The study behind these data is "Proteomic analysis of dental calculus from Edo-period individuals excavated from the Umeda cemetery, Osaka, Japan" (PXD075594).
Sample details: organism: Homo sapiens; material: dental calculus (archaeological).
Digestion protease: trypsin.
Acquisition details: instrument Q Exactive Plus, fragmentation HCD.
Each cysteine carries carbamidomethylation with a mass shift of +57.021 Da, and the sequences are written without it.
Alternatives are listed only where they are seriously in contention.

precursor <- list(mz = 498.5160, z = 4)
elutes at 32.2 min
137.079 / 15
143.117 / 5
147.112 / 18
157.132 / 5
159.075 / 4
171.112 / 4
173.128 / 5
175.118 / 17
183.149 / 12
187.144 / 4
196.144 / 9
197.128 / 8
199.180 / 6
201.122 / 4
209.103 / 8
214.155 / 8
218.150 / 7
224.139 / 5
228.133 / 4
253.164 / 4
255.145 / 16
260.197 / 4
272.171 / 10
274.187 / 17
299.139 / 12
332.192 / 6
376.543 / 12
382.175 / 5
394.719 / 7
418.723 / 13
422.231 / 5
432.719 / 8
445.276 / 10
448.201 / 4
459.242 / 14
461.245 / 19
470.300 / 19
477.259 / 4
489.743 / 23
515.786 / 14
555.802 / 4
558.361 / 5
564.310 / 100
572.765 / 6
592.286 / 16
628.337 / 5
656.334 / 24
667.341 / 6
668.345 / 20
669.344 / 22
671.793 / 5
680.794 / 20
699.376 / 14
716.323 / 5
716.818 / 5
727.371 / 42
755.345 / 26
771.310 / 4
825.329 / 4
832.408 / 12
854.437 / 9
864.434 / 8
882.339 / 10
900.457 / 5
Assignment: LRAEGEAHPIEATGREVR
Conf.: probable
Not ruled out: none found
Mods: none; Formula: C83H139N29O28; Theoretical neutral mass: 1990.0344 Da; Precursor mass error: +0.2 ppm; Explained intensity: 43%; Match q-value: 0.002
Marked peaks: 564.310: y10(2+), 727.371: b7, 656.334: b6, 274.187: y2, 175.118: y1, 255.145: b5-H2O(2+), 459.242: y8(2+), 515.786: y9(2+), 699.376: a7, 376.543: y10(3+), 864.434: b8, 209.103: internal AH, 432.719: b8(2+), 394.719: y7(2+), 628.337: a6, 422.231: y11(3+), 900.457: y8-NH3, 253.164: b2-NH3, 555.802: y10-NH3(2+), 159.075: internal TG